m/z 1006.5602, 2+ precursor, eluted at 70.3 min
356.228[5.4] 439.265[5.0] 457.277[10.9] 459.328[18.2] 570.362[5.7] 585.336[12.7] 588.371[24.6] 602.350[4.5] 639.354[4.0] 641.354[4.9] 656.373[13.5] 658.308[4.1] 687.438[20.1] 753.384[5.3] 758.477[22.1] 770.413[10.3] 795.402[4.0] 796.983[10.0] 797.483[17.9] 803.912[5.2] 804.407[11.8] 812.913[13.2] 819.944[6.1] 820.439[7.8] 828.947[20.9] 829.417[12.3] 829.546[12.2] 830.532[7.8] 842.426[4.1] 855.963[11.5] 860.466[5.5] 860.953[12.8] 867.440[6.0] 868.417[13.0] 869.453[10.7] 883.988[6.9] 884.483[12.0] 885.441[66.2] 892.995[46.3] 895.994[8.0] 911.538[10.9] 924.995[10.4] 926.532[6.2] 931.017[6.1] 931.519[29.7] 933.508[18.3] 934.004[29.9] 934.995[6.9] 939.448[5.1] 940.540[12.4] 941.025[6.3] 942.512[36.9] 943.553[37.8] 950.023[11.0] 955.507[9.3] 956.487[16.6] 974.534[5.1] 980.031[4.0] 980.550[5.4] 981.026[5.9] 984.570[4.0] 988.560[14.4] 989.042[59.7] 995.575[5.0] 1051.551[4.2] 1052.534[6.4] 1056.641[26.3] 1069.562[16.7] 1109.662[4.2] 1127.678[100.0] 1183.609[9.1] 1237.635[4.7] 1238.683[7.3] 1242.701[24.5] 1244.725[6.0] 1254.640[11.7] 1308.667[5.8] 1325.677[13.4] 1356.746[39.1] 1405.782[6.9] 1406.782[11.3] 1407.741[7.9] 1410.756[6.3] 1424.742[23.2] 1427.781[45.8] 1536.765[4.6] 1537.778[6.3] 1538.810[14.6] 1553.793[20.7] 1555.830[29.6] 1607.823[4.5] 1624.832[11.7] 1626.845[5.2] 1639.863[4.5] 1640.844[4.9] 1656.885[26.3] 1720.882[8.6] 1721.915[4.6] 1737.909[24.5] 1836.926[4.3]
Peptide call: INKTQANDALNAAVEAIKK
Chance of being right: 99%
Modifications: none
Molecular formula: C86H150N26O29
Theoretical neutral mass: 2011.1062 Da
Mass error: -0.2 ppm
Explained intensity: 71%
Backbone bonds with an ion: 18 of 18
Measured neutral mass: 2011.106 Da
Fragment annotation:
459.328  y4
588.371  y5
687.438  y6
758.477  y7
943.553  y9
1056.641  y10
1127.678  y11
1242.701  y12
1356.746  y13
1427.781  y14
1555.830  y15
1656.885  y16
828.947  y16(2+)
892.995  y17(2+)
950.023  y18(2+)
356.228  b3
457.277  b4
585.336  b5
656.373  b6
770.413  b7
885.441  b8
956.487  b9
1069.562  b10
1183.609  b11
1254.640  b12
1325.677  b13
1424.742  b14
1553.793  b15
1624.832  b16
812.913  b16(2+)
1737.909  b17
869.453  b17(2+)
933.508  b18(2+)
570.362  y5-H2O
926.532  y9-NH3
1109.662  y11-H2O
1410.756  y14-NH3
1538.810  y15-NH3
1639.863  y16-NH3
819.944  y16-H2O(2+)
820.439  y16-NH3(2+)
883.988  y17-H2O(2+)
884.483  y17-NH3(2+)
439.265  b4-H2O
753.384  b7-NH3
868.417  b8-NH3
939.448  b9-NH3
1051.551  b10-H2O
1052.534  b10-NH3
1536.765  b15-NH3
803.912  b16-H2O(2+)
804.407  b16-NH3(2+)
1720.882  b17-NH3
860.953  b17-NH3(2+)
924.995  b18-NH3(2+)
934.004  b18(2+)+i
1537.778  b15-NH3+i

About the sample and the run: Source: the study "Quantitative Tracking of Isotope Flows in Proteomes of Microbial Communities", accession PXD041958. Chemoautotrophic acid mine drainage biofilms grown in laboratory bioreactors with (15NH4)2SO4 as nitrogen source; whole-cell protein extract digested and analysed by LC-MS/MS on an LTQ Orbitrap Velos with Orbitrap MS2. Experimental condition: organism: acid mine drainage microbial community; material: biofilm; time: time point 0; setting: laboratory bioreactor, 40 °C, aerobic. Proteolytic enzyme: trypsin. Run on LTQ Orbitrap Velos, fragmented with CID.